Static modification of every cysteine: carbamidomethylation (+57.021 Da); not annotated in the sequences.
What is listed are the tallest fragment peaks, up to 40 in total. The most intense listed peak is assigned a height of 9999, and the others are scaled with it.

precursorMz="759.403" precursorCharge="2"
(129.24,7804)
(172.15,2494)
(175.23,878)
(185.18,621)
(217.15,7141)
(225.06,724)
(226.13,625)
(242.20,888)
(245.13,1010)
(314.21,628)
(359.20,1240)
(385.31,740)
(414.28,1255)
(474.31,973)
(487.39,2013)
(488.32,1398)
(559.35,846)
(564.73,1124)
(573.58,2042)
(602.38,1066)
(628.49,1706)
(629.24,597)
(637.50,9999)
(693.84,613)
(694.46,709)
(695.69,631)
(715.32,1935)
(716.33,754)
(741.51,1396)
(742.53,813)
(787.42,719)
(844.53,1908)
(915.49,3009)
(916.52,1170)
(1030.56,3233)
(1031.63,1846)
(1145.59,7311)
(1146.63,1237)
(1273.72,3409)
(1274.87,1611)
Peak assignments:
| m/z | ion |
|---|---|
| 487.39 | y4+ |
| 602.38 | y5+ |
| 844.53 | y7+ |
| 915.49 | y8+ |
| 1030.56 | y9+ |
| 1145.59 | y10+ |
| 573.58 | y10++ |
| 1273.72 | y11+ |
| 637.50 | y11++ |
| 693.84 | y12++ |
| 245.13 | b2+ |
| 488.32 | b4+ |
| 916.52 | b8+ |
| 129.24 | y1-H2O+ |
| 628.49 | y11-H2O++ |
| 217.15 | a2+ |
| 1031.63 | y9+ 13C |
| 1146.63 | y10+ 13C |
| 1274.87 | y11+ 13C |
First choice: MIKDDAEIDALRK, probability 99%
PTMs: none
Chemical formula: C64H112N18O22S
Theoretical neutral mass: 1516.7919 Da
Intensity explained: 74%
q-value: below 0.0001
Protein match: Dipeptidase pepE (pepE, I7GCC9)
Organism: Mycolicibacterium smegmatis
Order not shown by the fragments: E7-I8, A10-K13

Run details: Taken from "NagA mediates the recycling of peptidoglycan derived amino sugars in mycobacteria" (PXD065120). Species: Mycolicibacterium smegmatis. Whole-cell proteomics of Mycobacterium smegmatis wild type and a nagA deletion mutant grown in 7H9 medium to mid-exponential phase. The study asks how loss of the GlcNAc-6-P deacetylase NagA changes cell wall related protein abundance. Experimental condition: material: whole cells; medium: Middlebrook 7H9; time: mid-exponential phase (OD600 0.8); genotype: wild type. Proteins were digested with trypsin. These spectra were measured on Orbitrap Fusion. Fragment m/z values are accurate only to about 0.5.